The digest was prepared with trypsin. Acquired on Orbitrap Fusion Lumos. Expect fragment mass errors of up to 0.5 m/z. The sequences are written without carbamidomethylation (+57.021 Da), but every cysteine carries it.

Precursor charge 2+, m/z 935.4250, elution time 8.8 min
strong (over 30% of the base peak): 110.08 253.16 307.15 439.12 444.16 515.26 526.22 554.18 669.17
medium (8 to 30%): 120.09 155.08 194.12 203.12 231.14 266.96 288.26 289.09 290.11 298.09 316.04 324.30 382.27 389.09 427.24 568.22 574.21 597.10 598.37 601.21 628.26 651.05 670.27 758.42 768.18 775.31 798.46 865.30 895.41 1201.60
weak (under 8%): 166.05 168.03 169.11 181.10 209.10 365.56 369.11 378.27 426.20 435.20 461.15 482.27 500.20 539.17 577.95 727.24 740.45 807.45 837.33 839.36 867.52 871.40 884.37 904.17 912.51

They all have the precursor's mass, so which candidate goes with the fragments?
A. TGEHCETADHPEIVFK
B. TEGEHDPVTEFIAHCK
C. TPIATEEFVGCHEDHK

TEGEHDPVTEFIAHCK (B).

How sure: very strong
Interpreted peaks: 110.08 H immonium, 120.09 F immonium, 203.12 a(2)+, 231.14 b(2)+, 288.26 b(3)+, 289.09 y(2)-H2O+, 307.15 y(2)+, 389.09 a(4)+, 426.20 y(3)-H2O+, 444.16 y(3)+, 515.26 y(4)+, 526.22 a(5)+, 554.18 b(5)+, 601.21 y(10)++, 628.26 y(5)+, 651.05 b(6)-H2O+, 669.17 b(6)+, 670.27 b(6)+ 13C, 727.24 y(12)++, 758.42 y(6)-NH3+, 775.31 y(6)+, 837.33 a(8)+, 865.30 b(8)+, 1201.60 y(10)+